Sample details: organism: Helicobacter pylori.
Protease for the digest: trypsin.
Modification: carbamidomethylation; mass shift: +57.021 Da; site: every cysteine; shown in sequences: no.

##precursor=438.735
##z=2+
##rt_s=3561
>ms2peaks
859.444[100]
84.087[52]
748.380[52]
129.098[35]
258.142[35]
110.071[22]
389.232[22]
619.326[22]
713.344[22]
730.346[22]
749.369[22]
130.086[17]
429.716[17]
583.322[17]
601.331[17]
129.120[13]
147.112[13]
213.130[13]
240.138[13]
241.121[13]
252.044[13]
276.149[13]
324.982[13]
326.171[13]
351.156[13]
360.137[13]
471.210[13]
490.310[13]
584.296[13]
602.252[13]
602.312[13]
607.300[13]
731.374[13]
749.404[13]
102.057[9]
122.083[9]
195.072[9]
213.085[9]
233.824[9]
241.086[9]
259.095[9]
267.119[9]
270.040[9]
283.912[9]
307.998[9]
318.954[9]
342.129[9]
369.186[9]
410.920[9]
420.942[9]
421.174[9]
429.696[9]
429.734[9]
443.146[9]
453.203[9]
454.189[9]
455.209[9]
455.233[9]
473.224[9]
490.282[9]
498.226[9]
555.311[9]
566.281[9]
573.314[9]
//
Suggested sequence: KEETLEK - 80%; or EKETLEK - 20%
The evidence is split between these peptides.
Assigned peaks, taking the likeliest candidate: {"imm E": 102.057, "y1-H2O": 129.098, "y1-NH3": 130.086, "y1": 147.112, "b2-H2O": 240.138, "b2-NH3": 241.121, "b2": 258.142, "y2": 276.149, "internal EET-H2O": 342.129, "internal EET": 360.137, "b3-H2O": 369.186, "y3": 389.232, "prec-H2O²⁺": 429.734, "b4-NH3": 471.210, "internal EETL": 473.224, "y4": 490.282, "a5": 573.314, "b5-H2O": 583.322, "b5-NH3": 584.296, "b5": 601.331, "y5-NH3": 602.312, "y5": 619.326, "b6-NH3": 713.344, "b6": 730.346, "y6-NH3": 731.374, "y6": 748.380}